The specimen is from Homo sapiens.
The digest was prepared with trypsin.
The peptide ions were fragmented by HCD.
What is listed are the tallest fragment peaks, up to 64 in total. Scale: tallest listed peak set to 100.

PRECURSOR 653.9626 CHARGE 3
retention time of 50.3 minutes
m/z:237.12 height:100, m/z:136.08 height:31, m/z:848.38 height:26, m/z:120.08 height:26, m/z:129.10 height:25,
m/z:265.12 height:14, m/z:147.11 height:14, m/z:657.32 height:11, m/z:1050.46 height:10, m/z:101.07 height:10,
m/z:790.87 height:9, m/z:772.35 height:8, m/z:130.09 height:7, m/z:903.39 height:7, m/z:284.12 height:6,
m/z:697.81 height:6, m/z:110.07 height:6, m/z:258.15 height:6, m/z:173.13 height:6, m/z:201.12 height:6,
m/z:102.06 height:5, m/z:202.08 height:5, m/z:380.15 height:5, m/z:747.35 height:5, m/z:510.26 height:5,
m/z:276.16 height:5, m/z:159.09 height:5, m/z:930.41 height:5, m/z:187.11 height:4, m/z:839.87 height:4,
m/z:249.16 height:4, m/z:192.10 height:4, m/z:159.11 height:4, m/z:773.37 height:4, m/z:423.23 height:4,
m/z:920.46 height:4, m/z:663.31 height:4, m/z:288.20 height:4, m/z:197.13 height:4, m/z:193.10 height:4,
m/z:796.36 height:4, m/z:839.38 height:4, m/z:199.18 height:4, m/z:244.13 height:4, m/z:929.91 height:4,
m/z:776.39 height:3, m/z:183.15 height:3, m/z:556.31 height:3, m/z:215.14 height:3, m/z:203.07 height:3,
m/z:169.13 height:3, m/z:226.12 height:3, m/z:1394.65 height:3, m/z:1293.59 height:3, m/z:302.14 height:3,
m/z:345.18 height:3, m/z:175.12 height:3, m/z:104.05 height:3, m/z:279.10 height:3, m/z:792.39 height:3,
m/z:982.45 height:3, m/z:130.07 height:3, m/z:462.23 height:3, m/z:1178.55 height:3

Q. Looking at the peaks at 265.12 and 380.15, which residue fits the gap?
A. gap=115.03; residue=aspartate (D); residue mass=115.03

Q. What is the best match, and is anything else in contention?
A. TYDSVTDKFMDFSFEK
Est. probability: 99%

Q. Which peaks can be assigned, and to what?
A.
| m/z | ion |
|---|---|
| 147.11 | y1 |
| 276.16 | y2 |
| 423.23 | y3 |
| 510.26 | y4 |
| 657.32 | y5 |
| 772.35 | y6 |
| 903.39 | y7 |
| 1050.46 | y8 |
| 1178.55 | y9 |
| 1293.59 | y10 |
| 697.81 | y11++ |
| 747.35 | y12++ |
| 790.87 | y13++ |
| 848.38 | y14++ |
| 929.91 | y15++ |
| 265.12 | b2 |
| 380.15 | b3 |
| 129.10 | y1-H2O |
| 130.09 | y1-NH3 |
| 258.15 | y2-H2O |
| 839.38 | y14-H2O++ |
| 839.87 | y14-NH3++ |
| 237.12 | a2 |
| 159.11 | internal SV-CO |
| 173.13 | internal VT-CO |
| 187.11 | internal SV |
| 201.12 | internal VT |
| 203.07 | internal DS |
| 244.13 | internal DK |
| 279.10 | internal YD |
| 284.12 | internal DSV-H2O |
| 302.14 | internal DSV |
| 345.18 | internal TDK |
| 102.06 | E immonium |
| 104.05 | M immonium |
| 120.08 | F immonium |
| 136.08 | Y immonium |
| 930.41 | y15++ isotope |

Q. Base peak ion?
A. m/z 237.12 is assigned as a2, that is, the first 2 residues (TY), charge 1+, minus CO.